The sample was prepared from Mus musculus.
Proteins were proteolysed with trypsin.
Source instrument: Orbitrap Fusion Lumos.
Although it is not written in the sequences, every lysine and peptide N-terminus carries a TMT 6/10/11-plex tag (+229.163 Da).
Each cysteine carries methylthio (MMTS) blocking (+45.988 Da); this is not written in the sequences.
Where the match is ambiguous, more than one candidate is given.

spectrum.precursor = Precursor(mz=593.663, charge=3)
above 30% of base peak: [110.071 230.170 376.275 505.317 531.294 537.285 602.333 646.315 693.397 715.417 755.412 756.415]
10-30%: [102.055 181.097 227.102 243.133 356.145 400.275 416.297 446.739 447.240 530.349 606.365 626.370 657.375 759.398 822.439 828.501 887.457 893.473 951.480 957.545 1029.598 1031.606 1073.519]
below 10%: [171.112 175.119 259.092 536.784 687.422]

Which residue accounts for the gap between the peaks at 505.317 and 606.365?
Between the peaks lies a gap of 101.048, matching threonine (T), for which the residue mass is 101.048.

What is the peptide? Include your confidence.
SVDAILEESTEK
How sure: 0.99
Next best: none in contention

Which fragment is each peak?
102.055 → immonium E
230.170 → whole tag
243.133 → LE internal
259.092 → EE internal
376.275 → y1
505.317 → y2
531.294 → b3
602.333 → b4
606.365 → y3
687.422 → a5
693.397 → y4
715.417 → b5
822.439 → y5
828.501 → b6
951.480 → y6
957.545 → b7

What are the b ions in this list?
b3, b4, b5, b6 and b7.

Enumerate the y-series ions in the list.
y1, y2, y3, y4, y5 and y6.

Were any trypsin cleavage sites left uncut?
None present.

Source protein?
Ubiquitin carboxyl-terminal hydrolase 47 (Usp47, Q8BY87), residues 868 to 879.